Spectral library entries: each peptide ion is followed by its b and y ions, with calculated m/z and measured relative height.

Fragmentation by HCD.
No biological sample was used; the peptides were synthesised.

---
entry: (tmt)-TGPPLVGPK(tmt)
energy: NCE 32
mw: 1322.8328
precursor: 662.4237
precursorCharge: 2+
Mz: [331.2179, 376.2757, 388.2393, 420.2812, 468.8076, 473.3285, 485.2921, 497.3184, 530.3500, 582.3448, 629.4184, 695.4290, 742.5024, 794.4974, 839.5552, 851.5188, 936.6080, 993.6295]
ab: [44, 11, 43, 3, 33, 41, 11, 1, 100, 1, 32, 38, 7, 51, 26, 22, 33, 41]
annotation: ["b1", "y1", "b2", "y6++", "y7++", "y2", "b3", "y8++", "y3", "b4", "y4", "b5", "y5", "b6", "y6", "b7", "y7", "y8"]

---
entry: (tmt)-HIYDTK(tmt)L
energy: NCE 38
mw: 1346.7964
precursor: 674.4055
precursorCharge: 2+
Mz: [132.1019, 367.2291, 480.3132, 489.3598, 590.4075, 608.8582, 643.3765, 705.4344, 758.4034, 859.4511, 868.4977, 981.5818]
ab: [2, 100, 42, 13, 63, 16, 12, 23, 48, 7, 56, 37]
annotation: ["y1", "b1", "b2", "y2", "y3", "b6++", "b3", "y4", "b4", "b5", "y5", "y6"]

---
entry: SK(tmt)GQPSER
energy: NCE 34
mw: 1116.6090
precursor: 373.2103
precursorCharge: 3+
Mz: [175.1190, 223.1522, 244.6268, 251.6630, 304.1616, 391.1936, 445.2972, 488.2463, 502.3187, 630.3773, 673.3264]
ab: [34, 8, 16, 4, 6, 24, 75, 100, 15, 3, 4]
annotation: ["y1", "b2++", "y4++", "b3++", "y2", "y3", "b2", "y4", "b3", "b4", "y6"]

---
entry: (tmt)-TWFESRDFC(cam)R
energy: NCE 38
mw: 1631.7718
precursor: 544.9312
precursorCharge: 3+
Mz: [175.1190, 331.2179, 335.1496, 377.1767, 420.6927, 482.2180, 485.2140, 517.2972, 518.7743, 558.7482, 576.2878, 597.2449, 649.8220, 651.7878, 664.3656, 729.8373, 793.4082, 880.4402]
ab: [21, 15, 5, 1, 100, 30, 2, 33, 4, 4, 26, 17, 7, 8, 22, 9, 22, 1]
annotation: ["y1", "b1", "y2", "y5++", "y6++", "y3", "y7++", "b2", "b6++", "y8++", "b7++", "y4", "b8++", "y9++", "b3", "b9++", "b4", "b5"]

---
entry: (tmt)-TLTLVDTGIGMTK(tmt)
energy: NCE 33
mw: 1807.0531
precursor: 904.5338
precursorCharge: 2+
Mz: [331.2179, 376.2757, 444.3019, 477.3234, 545.3496, 608.3639, 658.4337, 665.3854, 757.5021, 778.4694, 835.4909, 872.5291, 936.5386, 973.5767, 1030.5981, 1051.5656, 1143.6823, 1150.6339, 1200.7037, 1263.7180, 1331.7443, 1364.7656, 1477.8497]
ab: [58, 67, 52, 43, 80, 13, 78, 69, 52, 15, 40, 100, 100, 13, 39, 68, 22, 50, 16, 22, 12, 32, 17]
annotation: ["b1", "y1", "b2", "y2", "b3", "y3", "b4", "y4", "b5", "y5", "y6", "b6", "y7", "b7", "b8", "y8", "b9", "y9", "b10", "y10", "b11", "y11", "y12"]

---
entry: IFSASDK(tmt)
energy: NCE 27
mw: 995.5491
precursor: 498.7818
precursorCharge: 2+
Mz: [261.1598, 325.1895, 348.1918, 368.7056, 376.2757, 419.2289, 442.2398, 491.3027, 578.3347, 649.3718, 736.4039, 883.4723]
ab: [41, 2, 14, 5, 18, 1, 11, 19, 49, 26, 100, 6]
annotation: ["b2", "y4++", "b3", "y5++", "y1", "b4", "y6++", "y2", "y3", "y4", "y5", "y6"]

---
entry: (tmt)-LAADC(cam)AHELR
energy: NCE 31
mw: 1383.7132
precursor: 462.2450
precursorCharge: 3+
Mz: [175.1190, 277.6559, 288.2030, 313.1745, 343.2543, 393.1898, 414.2914, 417.2456, 450.7032, 484.7447, 485.3285, 486.2218, 521.7404, 549.2660, 554.3045, 600.3555, 605.8080, 625.3416, 760.3861, 785.3723, 831.4232, 900.3992, 971.4363, 1042.4735]
ab: [19, 69, 47, 18, 13, 39, 32, 56, 7, 16, 40, 4, 10, 19, 89, 100, 3, 36, 35, 12, 31, 7, 5, 7]
annotation: ["y1", "y4++", "y2", "y5++", "b1", "y6++", "b2", "y3", "y7++", "b7++", "b3", "y8++", "y9++", "b8++", "y4", "b4", "b9++", "y5", "b5", "y6", "b6", "y7", "y8", "y9"]

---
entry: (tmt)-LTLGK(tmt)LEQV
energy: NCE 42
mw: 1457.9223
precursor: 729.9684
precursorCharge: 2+
Mz: [246.1448, 343.2543, 444.3019, 486.3363, 542.8784, 557.3860, 607.3997, 614.4075, 671.4290, 845.5294, 902.5508, 971.6653, 1015.6349, 1116.6826]
ab: [4, 100, 88, 46, 24, 42, 55, 33, 18, 9, 32, 5, 13, 24]
annotation: ["y2", "b1", "b2", "b5++", "b6++", "b3", "b7++", "b4", "b8++", "y5", "y6", "b5", "y7", "y8"]